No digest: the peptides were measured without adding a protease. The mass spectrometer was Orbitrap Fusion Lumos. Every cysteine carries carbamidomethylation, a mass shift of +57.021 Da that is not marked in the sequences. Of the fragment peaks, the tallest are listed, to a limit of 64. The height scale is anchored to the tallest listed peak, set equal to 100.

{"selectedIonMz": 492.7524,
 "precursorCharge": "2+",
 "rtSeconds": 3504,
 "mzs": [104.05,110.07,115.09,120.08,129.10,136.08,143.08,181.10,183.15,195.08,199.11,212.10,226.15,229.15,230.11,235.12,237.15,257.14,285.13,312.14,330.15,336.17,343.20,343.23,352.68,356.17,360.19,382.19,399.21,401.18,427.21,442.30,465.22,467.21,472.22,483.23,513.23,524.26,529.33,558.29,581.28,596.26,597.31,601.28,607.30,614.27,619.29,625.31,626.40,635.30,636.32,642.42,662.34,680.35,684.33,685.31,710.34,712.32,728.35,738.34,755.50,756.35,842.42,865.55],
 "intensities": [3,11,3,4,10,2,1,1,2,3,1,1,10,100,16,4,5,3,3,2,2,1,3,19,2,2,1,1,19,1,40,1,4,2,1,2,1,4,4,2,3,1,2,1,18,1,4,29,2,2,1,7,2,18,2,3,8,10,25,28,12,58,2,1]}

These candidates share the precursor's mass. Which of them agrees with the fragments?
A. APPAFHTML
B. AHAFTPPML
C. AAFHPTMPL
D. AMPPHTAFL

C: AAFHPTMPL. Number of matched b and y ions: 1 for A, 4 for B, 9 for C and 2 for D.

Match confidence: 0.99
Fragment annotation:
* 104.05 = M immonium
* 110.07 = H immonium
* 115.09 = a2
* 120.08 = F immonium
* 143.08 = b2
* 181.10 = internal PT-H2O
* 199.11 = internal PT
* 229.15 = y2
* 235.12 = internal HP
* 257.14 = internal FH-CO
* 285.13 = internal FH
* 312.14 = internal PTM-H2O
* 330.15 = internal PTM
* 336.17 = internal HPT
* 356.17 = internal AFH
* 360.19 = y3
* 382.19 = internal FHP
* 399.21 = a4
* 427.21 = b4
* 467.21 = internal HPTM
* 483.23 = internal FHPT
* 524.26 = b5
* 558.29 = y5
* 597.31 = a6
* 607.30 = b6-H2O
* 625.31 = b6
* 728.35 = a7
* 738.34 = b7-H2O
* 756.35 = b7
* 842.42 = y7